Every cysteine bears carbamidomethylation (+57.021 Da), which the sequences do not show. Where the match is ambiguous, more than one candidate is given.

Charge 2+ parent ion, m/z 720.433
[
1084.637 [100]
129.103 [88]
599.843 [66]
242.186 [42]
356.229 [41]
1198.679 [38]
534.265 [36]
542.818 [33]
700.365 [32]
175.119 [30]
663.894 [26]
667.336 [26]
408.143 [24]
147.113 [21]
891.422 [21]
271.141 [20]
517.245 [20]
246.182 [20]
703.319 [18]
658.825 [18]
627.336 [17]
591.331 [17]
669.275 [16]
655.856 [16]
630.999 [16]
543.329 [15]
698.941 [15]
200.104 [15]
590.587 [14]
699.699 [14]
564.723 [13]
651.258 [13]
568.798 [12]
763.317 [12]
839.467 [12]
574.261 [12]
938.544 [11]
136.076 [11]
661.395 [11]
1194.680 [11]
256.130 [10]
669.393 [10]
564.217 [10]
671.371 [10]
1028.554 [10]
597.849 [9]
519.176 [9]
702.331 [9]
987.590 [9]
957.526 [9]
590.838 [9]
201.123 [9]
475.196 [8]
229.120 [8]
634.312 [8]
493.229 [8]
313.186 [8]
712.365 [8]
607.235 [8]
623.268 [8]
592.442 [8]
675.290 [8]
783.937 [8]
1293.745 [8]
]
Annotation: y1 +K = 147.113, y2 +V = 246.182, y9 = 987.590, y10 +P = 1084.637, y10^2 = 542.818, y11 +N = 1198.679, y11^2 = 599.843, y12^2 +K = 663.894, b2 +IK = 242.186, b3 +N = 356.229, b11 = 1194.680, b11^2 = 597.849, b12 +V = 1293.745, y1-18 = 129.103, y11-18^2 = 590.838, y11-17^2 = 591.331
Ranked matches:
1) IKNPNTGKEIVVK (prob. 0.99)
Mods: none
Calculated monoisotopic mass: 1438.8508 Da
Backbone bonds with an ion: 6 of 12
Neutral mass: 1438.851 Da
Stretches of unproven order: N5-V11

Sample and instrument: Protein digestion was performed with trypsin. Mass spectrometer LTQ Orbitrap Elite, fragmentation HCD.